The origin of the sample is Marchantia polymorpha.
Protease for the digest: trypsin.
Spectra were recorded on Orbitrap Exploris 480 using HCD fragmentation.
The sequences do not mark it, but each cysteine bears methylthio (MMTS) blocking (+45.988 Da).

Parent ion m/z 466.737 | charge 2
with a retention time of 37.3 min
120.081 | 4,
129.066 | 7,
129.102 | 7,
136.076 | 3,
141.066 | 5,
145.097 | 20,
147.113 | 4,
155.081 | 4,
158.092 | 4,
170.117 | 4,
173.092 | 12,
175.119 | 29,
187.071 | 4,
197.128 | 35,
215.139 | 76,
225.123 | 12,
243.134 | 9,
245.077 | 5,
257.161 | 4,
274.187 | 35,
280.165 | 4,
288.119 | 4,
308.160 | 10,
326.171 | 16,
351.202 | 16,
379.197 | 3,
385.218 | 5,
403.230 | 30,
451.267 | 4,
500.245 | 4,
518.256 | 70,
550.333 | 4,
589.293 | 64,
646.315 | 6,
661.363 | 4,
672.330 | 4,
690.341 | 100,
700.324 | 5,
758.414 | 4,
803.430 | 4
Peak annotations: y1 (175.12); y2 (274.19); y3 (403.23); y4 (518.26); y5 (589.29); y6 (690.34); y7 (803.43); b2 (243.13); y1-NH3 (158.09); y2-NH3 (257.16); y3-H2O (385.22); y4-H2O (500.25); y6-H2O (672.33); b2-H2O (225.12); b3-H2O (326.17); a2 (215.14); int. TA-CO (145.10); int. TA-H2O (155.08); int. TA (173.09); int. AD (187.07); int. DE (245.08); int. TAD (288.12)
Peptide: ELTADEVR
How sure: near certain, 99%
PTMs: none
Molecular formula: C38H65N11O16
Cleavages seen: 7 of 7
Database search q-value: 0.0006
Protein: Uncharacterized protein (AXG93_2381s1380, A0A176VQ56)
Residues: 3201-3208